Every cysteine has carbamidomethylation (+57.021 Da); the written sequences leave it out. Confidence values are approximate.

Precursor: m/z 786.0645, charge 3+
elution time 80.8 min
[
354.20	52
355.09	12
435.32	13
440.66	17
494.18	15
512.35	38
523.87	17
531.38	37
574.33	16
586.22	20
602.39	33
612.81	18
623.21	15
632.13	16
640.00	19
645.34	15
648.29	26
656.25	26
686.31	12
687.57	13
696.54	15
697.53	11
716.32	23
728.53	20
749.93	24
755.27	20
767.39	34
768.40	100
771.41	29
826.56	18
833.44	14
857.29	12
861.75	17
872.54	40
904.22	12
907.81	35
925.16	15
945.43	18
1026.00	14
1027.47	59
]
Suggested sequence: [Acetyl]-MEPAAAAAAVTAAVDLSTAAADLGR, 0.90
PTMs: acetylation on the N-terminus
Molecular formula: C99H166N28O36S
Precursor mass error: -1.0 ppm
Bonds covered: 9 of 24
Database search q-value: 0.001
Protein: Os02g0168900 protein (Os02g0168900, Q0E3K6)
Protein's organism: Oryza sativa
Measured neutral mass: 2355.172 Da
Peak annotations:
531.38	y5+
602.39	y6+
861.75	y9+
716.32	y15++
872.54	y19++
907.81	y20++
1027.47	y23++
755.27	b8+
826.56	b9+
833.44	b18-H2O++

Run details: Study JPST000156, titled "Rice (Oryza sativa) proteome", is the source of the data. Sample origin: Oryza sativa. Shotgun proteogenomics of undifferentiated cultured rice cells to build a proteome database that maps peptides to the rice genome and finds novel gene features. Tryptic digests were analysed unfractionated or after strong cation exchange or isoelectric focusing fractionation. The sample: material: undifferentiated cultured cells; extract: tryptic digest; fraction: SCX flow-through. Proteins were digested with trypsin. Fragmentation by CID; spectra measured on LTQ Orbitrap. MS2 resolution: low (0.5 m/z tolerance).